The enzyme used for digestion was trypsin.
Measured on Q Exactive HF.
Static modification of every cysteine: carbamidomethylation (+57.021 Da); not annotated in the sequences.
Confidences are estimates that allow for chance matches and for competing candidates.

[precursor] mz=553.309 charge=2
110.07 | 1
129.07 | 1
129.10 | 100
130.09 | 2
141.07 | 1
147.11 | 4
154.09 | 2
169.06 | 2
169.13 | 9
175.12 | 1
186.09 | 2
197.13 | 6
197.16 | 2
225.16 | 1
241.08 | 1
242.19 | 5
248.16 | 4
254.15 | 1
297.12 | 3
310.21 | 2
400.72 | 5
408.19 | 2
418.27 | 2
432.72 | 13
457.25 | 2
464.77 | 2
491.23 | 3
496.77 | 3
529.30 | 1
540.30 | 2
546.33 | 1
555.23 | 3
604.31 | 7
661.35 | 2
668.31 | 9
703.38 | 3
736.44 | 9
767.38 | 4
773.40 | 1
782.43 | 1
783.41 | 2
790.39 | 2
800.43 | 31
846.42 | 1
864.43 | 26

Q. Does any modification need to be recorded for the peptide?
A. Yes (oxidation on M6 and oxidation on M7).

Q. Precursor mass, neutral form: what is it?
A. From (m/z − 1.00728) × 2 we get 1104.603 Da.

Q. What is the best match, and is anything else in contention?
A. IKPVLM[Oxidation]M[Oxidation]NK - 0.99

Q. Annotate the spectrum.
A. y1-H2O = 129.10, y1-NH3 = 130.09, y1 = 147.11, b2-NH3 = 225.16, b2 = 242.19, PVL internal = 310.21, y7-CH4SO++ = 400.72, y3 = 408.19, y7++ = 432.72, PVLM[Oxidation] internal = 457.25, y8-CH4SO++ = 464.77, y4-CH4SO = 491.23, y8++ = 496.77, y4 = 555.23, y5-CH4SO = 604.31, y5 = 668.31, y6-CH4SO = 703.38, y6 = 767.38, y7-CH4SO = 800.43, y7 = 864.43

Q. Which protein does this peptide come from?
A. Elongation factor 2 (EEF2, P13639), residues 151 to 159.

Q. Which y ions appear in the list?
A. y1, y3, y4, y5, y6, y7 and y8.

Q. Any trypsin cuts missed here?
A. None present.

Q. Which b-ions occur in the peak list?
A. b2.